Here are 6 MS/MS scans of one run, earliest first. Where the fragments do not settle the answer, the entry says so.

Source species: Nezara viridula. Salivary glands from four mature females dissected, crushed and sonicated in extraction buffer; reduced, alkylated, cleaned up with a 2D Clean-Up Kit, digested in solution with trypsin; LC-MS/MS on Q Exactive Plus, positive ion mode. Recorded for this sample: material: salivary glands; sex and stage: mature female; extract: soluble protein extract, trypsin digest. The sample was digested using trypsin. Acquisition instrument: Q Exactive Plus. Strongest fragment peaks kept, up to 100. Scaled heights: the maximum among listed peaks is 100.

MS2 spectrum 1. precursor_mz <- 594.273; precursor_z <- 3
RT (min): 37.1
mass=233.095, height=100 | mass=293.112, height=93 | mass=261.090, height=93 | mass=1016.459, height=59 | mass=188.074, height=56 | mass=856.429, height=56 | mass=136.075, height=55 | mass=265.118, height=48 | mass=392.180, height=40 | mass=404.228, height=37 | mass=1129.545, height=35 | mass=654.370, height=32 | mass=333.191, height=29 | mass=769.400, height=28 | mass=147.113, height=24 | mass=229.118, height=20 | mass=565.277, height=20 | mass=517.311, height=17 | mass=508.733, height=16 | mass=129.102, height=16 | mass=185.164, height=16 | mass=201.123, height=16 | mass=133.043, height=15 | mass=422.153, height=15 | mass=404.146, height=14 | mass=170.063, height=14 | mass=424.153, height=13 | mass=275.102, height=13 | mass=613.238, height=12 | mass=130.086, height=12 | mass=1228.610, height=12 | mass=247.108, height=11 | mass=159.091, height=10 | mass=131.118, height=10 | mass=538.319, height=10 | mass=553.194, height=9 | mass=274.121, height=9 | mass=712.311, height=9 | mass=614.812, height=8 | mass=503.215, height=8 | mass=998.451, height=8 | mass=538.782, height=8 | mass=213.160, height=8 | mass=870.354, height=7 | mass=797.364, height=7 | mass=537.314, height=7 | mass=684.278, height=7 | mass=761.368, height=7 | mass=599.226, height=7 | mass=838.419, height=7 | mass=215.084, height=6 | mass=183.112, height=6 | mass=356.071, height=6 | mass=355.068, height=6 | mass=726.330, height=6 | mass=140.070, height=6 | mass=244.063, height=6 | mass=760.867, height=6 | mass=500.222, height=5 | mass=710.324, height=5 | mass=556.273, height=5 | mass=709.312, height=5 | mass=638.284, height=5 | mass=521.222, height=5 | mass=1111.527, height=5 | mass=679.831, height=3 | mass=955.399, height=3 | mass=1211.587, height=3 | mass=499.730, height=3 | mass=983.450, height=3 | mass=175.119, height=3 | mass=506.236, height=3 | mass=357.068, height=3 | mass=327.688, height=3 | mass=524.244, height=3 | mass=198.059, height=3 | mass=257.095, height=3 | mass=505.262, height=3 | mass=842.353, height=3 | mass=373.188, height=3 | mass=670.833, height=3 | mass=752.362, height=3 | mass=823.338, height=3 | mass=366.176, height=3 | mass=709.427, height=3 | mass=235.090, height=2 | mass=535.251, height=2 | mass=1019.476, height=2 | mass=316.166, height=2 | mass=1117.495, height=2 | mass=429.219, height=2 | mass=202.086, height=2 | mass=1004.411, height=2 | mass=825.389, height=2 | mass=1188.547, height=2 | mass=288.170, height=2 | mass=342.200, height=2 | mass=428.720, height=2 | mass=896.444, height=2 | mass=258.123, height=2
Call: MEYEVLC(+57.02)SN(+0.98)HIAWK - 0.99
Modifications: carbamidomethylation on C7 and deamidation on N9
Bond coverage: 13 of 13
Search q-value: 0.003
Organism: Nezara viridula
Peak annotations: 129.102 -> y1-H2O | 130.086 -> y1-NH3 | 133.043 -> C(cam) immonium | 136.075 -> Y immonium | 147.113 -> y1 | 159.091 -> W immonium | 185.164 -> int VL-CO | 201.123 -> int EV-CO | 213.160 -> int VL | 229.118 -> int EV | 233.095 -> a2 | 258.123 -> int AW | 261.090 -> b2 | 265.118 -> int EY-CO | 274.121 -> int LC(+57.02) | 275.102 -> int EY-H2O | 293.112 -> int EY | 316.166 -> y2-NH3 | 327.688 -> y5(2+) | 333.191 -> y2 | 342.200 -> int EVL | 366.176 -> int N(+0.98)HI | 373.188 -> int VLC(+57.02) | 392.180 -> int YEV | 404.146 -> int EYE-H2O | 404.228 -> y3 | 422.153 -> int EYE | 424.153 -> b3 | 428.720 -> y7(2+) | 429.219 -> y7(2+) 13C | 499.730 -> y8-H2O(2+) | 500.222 -> y8-NH3(2+) | 505.262 -> int YEVL | 508.733 -> y8(2+) | 517.311 -> y4 | 521.222 -> int EYEV | 553.194 -> b4 | 556.273 -> y9-H2O(2+) | 565.277 -> y9(2+) | 614.812 -> y10(2+) | 654.370 -> y5 | 752.362 -> y6-NH3 | 760.867 -> y12(2+) | 761.368 -> y12(2+) 13C | 769.400 -> y6 | 825.389 -> y13(2+) | 838.419 -> y7-H2O | 856.429 -> y7 | 998.451 -> y8-H2O | 1016.459 -> y8 | 1111.527 -> y9-H2O | 1129.545 -> y9 | 1211.587 -> y10-NH3 | 1228.610 -> y10

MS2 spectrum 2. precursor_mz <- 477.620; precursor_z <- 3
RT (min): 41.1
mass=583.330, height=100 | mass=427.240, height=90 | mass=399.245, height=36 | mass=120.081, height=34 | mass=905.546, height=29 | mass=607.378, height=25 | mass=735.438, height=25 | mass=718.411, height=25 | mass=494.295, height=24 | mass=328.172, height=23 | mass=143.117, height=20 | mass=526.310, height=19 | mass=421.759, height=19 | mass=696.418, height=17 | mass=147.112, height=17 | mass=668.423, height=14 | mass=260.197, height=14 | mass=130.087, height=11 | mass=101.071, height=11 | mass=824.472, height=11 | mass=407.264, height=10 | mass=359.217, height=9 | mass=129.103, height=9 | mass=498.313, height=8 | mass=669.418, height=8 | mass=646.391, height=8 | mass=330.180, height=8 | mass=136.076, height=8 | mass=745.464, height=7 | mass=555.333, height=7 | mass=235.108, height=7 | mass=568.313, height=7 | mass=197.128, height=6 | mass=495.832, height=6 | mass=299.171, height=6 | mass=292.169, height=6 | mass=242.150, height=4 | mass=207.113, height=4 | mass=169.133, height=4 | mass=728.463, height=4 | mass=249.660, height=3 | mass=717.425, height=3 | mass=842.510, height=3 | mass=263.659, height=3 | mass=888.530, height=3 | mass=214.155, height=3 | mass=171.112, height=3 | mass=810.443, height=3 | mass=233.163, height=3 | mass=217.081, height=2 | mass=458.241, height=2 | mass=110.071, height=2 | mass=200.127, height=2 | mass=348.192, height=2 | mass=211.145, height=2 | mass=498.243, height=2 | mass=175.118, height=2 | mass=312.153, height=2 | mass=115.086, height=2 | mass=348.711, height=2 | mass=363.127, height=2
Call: RGNVVGIQLSFLK - 0.75 or none of these - 0.25
Peak annotations: 101.071 -> Q immonium | 120.081 -> F immonium | 129.103 -> y1-H2O | 130.087 -> y1-NH3 | 143.117 -> int GI-CO | 147.112 -> y1 | 171.112 -> int GI | 207.113 -> int SF-CO | 214.155 -> int IQ-CO | 235.108 -> int SF | 242.150 -> int IQ | 260.197 -> y2 | 263.659 -> b5(2+) | 292.169 -> b6(2+) | 299.171 -> int GIQ | 328.172 -> b3 | 330.180 -> int LSF-H2O | 348.192 -> int LSF | 348.711 -> b7(2+) | 359.217 -> y6-H2O(2+) | 399.245 -> a4 | 407.264 -> y3 | 427.240 -> b4 | 494.295 -> y4 | 498.313 -> a5 | 526.310 -> b5 | 555.333 -> a6 | 583.330 -> b6 | 607.378 -> y5 | 668.423 -> a7 | 696.418 -> b7 | 717.425 -> y6-H2O | 718.411 -> y6-NH3 | 735.438 -> y6 | 824.472 -> b8 | 905.546 -> y8

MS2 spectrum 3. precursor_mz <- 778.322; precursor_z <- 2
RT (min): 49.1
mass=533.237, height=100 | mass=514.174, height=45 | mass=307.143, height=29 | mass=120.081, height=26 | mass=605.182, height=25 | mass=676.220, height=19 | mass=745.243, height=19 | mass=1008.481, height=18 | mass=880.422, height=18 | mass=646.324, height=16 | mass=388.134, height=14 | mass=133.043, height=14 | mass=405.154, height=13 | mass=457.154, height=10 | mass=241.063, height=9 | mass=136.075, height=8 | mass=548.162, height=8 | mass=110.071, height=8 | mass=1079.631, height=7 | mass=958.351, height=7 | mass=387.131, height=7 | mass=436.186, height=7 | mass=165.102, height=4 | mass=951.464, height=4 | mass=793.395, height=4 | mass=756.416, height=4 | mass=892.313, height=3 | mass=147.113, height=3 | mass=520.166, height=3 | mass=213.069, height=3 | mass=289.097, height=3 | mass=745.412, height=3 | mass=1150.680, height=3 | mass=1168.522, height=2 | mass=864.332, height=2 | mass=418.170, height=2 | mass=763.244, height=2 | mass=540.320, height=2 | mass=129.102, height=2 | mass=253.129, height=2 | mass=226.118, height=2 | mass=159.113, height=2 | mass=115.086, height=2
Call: C(+39.99)PFC(+57.02)GASFLPEC(+57.02)K - 0.75 or none of these - 0.25
Peak annotations: 120.081 -> F immonium | 129.102 -> y1-H2O | 133.043 -> C(cam) immonium | 147.113 -> y1 | 213.069 -> a2 | 241.063 -> b2 | 289.097 -> int C(+57.02)GA | 307.143 -> y2 | 387.131 -> int PEC(+57.02) | 388.134 -> b3 | 418.170 -> y3-H2O | 436.186 -> y3 | 520.166 -> a4 | 533.237 -> y4 | 548.162 -> b4 | 605.182 -> b5 | 646.324 -> y5 | 676.220 -> b6 | 745.243 -> b7-H2O | 763.244 -> b7 | 793.395 -> y6 | 880.422 -> y7 | 892.313 -> b8-H2O | 951.464 -> y8 | 1008.481 -> y9 | 1168.522 -> y10

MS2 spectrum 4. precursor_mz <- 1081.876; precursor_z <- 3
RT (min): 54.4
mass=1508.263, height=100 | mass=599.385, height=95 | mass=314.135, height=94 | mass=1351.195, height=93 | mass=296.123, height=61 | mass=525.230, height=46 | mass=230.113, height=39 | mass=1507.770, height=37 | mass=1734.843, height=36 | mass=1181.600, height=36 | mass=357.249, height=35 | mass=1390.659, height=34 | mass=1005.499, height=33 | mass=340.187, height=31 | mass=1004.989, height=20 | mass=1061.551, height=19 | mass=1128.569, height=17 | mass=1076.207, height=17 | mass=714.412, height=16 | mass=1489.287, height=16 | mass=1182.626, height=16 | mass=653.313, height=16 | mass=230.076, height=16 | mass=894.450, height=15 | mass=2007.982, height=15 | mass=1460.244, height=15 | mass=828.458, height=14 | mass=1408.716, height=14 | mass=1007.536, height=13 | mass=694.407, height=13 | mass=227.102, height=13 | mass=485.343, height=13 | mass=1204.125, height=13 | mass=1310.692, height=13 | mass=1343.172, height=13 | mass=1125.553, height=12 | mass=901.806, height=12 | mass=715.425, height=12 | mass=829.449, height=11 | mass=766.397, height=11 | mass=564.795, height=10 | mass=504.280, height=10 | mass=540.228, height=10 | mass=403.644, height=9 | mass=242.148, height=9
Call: QTPTDPEILQISSVSSGLFDNWNN(+0.98)NKPLK - 0.80 or QTPTDPEILQISSVSSGLFDNWNNN(+0.98)KPLK - 0.10
Organism: Nezara viridula
Peak annotations (best match): 227.102 -> int PE | 230.076 -> int DN | 230.113 -> b2 | 242.148 -> int LQ | 296.123 -> int PTD-H2O | 314.135 -> int PTD | 340.187 -> int PEI | 357.249 -> y3 | 485.343 -> y4 | 525.230 -> b5-H2O | 540.228 -> int PTDPE | 564.795 -> y9(2+) | 599.385 -> y5 | 653.313 -> int PTDPEI | 714.412 -> y6 | 828.458 -> y7 | 1076.207 -> precursor-NH3(3+) | 1128.569 -> y9 | 1181.600 -> y21(2+) | 1351.195 -> y24(2+) | 1390.659 -> y11 | 1408.716 -> y25(2+) | 1507.770 -> y27(2+) | 1508.263 -> y27(2+) 13C | 1734.843 -> y15 | 2007.982 -> y18

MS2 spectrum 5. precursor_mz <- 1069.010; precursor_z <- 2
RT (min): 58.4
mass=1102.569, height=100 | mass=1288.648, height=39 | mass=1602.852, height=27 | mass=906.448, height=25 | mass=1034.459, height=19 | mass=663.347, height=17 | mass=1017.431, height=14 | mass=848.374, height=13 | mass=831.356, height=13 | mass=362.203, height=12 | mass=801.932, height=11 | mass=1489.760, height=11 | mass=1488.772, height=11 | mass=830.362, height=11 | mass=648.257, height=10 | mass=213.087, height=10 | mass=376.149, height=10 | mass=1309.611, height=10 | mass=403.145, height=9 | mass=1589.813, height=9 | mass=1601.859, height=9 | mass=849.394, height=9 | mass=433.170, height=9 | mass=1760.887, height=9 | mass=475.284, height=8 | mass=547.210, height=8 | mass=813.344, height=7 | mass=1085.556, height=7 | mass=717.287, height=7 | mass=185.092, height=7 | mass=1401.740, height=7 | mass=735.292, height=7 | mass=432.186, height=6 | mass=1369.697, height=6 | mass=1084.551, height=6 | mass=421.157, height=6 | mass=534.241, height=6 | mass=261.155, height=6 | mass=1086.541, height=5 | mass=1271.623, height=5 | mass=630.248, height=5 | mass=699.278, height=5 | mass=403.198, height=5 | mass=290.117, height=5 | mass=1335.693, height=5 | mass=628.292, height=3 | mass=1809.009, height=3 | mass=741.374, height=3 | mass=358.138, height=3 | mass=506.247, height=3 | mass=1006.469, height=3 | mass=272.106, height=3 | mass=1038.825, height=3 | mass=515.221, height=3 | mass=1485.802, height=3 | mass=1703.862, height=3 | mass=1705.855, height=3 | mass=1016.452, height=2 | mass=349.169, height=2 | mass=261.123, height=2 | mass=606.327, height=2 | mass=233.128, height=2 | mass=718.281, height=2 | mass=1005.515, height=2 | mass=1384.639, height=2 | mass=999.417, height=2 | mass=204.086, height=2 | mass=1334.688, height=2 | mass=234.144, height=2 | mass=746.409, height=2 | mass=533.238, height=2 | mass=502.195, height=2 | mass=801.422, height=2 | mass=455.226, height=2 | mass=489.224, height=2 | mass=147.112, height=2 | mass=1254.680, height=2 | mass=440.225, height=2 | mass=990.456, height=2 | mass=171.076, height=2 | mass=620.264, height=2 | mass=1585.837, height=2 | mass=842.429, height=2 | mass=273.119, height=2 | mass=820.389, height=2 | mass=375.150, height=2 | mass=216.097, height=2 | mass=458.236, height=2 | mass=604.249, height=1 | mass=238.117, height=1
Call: DPYGNTSLWPVGWGMLTNK via the M+1 peak - 0.90
Modifications: none
Bond coverage: 16 of 18
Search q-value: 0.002
Organism: Nezara viridula
Peak annotations: 147.112 -> y1 | 185.092 -> a2 | 213.087 -> b2 | 216.097 -> int NT | 233.128 -> int PY-CO | 261.123 -> int PY | 261.155 -> y2 | 273.119 -> int GNT | 358.138 -> b3-H2O | 362.203 -> y3 | 375.150 -> int WGM | 376.149 -> b3 | 403.198 -> int GMLT | 432.186 -> int PYGN | 433.170 -> b4 | 440.225 -> int WPVG | 475.284 -> y4 | 533.238 -> int PYGNT | 534.241 -> int PYGNT 13C | 547.210 -> b5 | 606.327 -> y5 | 620.264 -> a6 | 628.292 -> int PVGWGM | 630.248 -> b6-H2O | 648.257 -> b6 | 663.347 -> y6 | 717.287 -> b7-H2O | 735.292 -> b7 | 830.362 -> b8-H2O | 831.356 -> b8-NH3 | 848.374 -> b8 | 906.448 -> y8 | 1005.515 -> y9 | 1016.452 -> b9-H2O | 1017.431 -> b9-NH3 | 1034.459 -> b9 | 1084.551 -> y10-H2O | 1085.556 -> y10-H2O 13C | 1102.569 -> y10 | 1271.623 -> y11-NH3 | 1288.648 -> y11 | 1401.740 -> y12 | 1488.772 -> y13 | 1589.813 -> y14 | 1703.862 -> y15 | 1760.887 -> y16

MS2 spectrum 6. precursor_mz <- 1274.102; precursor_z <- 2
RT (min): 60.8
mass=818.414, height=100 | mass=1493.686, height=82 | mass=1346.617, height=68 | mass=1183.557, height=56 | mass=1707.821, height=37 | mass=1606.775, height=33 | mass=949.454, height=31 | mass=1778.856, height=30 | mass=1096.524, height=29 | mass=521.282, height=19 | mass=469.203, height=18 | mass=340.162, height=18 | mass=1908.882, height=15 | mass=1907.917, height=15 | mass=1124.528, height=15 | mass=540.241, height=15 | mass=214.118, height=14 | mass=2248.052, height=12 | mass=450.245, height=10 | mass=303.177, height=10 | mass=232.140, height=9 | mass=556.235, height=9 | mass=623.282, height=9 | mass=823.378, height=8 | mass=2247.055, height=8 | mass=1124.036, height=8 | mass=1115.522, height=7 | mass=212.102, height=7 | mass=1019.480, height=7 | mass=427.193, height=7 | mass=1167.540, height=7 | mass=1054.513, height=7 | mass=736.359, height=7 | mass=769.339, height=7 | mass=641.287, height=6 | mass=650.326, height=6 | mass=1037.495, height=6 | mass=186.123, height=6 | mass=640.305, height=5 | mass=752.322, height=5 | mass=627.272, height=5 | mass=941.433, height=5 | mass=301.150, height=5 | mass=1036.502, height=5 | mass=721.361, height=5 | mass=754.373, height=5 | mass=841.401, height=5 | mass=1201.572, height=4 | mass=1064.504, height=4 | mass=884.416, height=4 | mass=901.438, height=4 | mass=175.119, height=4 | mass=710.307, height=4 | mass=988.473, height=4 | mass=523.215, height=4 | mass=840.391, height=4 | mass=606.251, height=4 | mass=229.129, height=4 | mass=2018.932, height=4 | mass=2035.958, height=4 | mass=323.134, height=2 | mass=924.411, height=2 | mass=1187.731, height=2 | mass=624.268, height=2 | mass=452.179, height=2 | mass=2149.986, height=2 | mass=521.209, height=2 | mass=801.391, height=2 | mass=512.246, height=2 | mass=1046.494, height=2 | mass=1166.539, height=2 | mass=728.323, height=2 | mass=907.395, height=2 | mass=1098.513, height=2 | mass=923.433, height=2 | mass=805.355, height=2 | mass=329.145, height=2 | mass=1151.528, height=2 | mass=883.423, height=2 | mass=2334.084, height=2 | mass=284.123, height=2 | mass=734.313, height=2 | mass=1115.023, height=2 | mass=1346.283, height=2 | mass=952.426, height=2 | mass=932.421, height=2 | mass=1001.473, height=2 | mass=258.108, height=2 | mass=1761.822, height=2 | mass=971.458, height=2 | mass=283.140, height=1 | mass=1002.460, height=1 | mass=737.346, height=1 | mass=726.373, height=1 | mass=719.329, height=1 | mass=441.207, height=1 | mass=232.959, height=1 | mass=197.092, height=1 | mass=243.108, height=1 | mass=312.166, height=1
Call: NVSPNQEATLFYSFMPAEAFAGR - 0.99
Modifications: none
Bond coverage: 21 of 22
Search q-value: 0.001
Organism: Nezara viridula
Peak annotations: 175.119 -> y1 | 186.123 -> a2 | 197.092 -> b2-NH3 | 212.102 -> int PN | 214.118 -> b2 | 232.140 -> y2 | 243.108 -> int NQ | 258.108 -> int QE | 283.140 -> b3-H2O | 284.123 -> b3-NH3 | 301.150 -> b3 | 303.177 -> y3 | 329.145 -> int QEA | 340.162 -> int PNQ | 427.193 -> int SPNQ | 450.245 -> y4 | 469.203 -> int PNQE | 512.246 -> b5 | 521.282 -> y5 | 540.241 -> int PNQEA | 623.282 -> b6-NH3 | 640.305 -> b6 | 641.287 -> int PNQEAT | 650.326 -> y6 | 721.361 -> y7 | 752.322 -> b7-NH3 | 769.339 -> b7 | 801.391 -> y8-NH3 | 818.414 -> y8 | 840.391 -> b8 | 924.411 -> b9-NH3 | 932.421 -> y9-NH3 | 941.433 -> b9 | 949.454 -> y9 | 1036.502 -> b10-H2O | 1037.495 -> b10-NH3 | 1054.513 -> b10 | 1096.524 -> y10 | 1115.023 -> y20-H2O(2+) | 1115.522 -> y20-NH3(2+) | 1124.036 -> y20(2+) | 1166.539 -> y11-NH3 | 1167.540 -> y21(2+) | 1183.557 -> y11 | 1201.572 -> b11 | 1346.617 -> y12 | 1493.686 -> y13 | 1606.775 -> y14 | 1707.821 -> y15 | 1761.822 -> y16-NH3 | 1778.856 -> y16 | 2018.932 -> y18-NH3 | 2035.958 -> y18 | 2149.986 -> y19 | 2247.055 -> y20 | 2248.052 -> y20 13C | 2334.084 -> y21